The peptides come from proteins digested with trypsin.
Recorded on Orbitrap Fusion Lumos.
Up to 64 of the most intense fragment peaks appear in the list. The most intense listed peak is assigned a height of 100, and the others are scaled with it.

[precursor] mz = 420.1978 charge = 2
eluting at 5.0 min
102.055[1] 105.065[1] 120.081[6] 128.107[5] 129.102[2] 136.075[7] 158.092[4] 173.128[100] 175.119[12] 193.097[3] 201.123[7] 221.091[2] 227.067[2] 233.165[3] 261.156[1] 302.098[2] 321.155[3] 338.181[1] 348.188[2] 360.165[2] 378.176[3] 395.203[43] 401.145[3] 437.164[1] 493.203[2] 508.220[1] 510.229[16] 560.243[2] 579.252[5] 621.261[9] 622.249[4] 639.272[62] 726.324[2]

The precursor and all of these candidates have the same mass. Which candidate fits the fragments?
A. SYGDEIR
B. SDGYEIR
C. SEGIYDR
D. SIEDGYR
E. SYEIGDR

The answer is D. The number of matched b and y ions is 1 for A, 1 for B, 1 for C, 6 for D and 1 for E.

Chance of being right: 99%
Peak identities: immonium E at 102.055, immonium Y at 136.075, y(1)-17 at 158.092, a(2) at 173.128, y(1) at 175.119, int(GY-28) at 193.097, b(2) at 201.123, int(GY) at 221.091, int(EDG) at 302.098, y(2)-17 at 321.155, y(2) at 338.181, y(3)-17 at 378.176, y(3) at 395.203, y(4)-17 at 493.203, y(4) at 510.229, y(5)-18 at 621.261, y(5)-17 at 622.249, y(5) at 639.272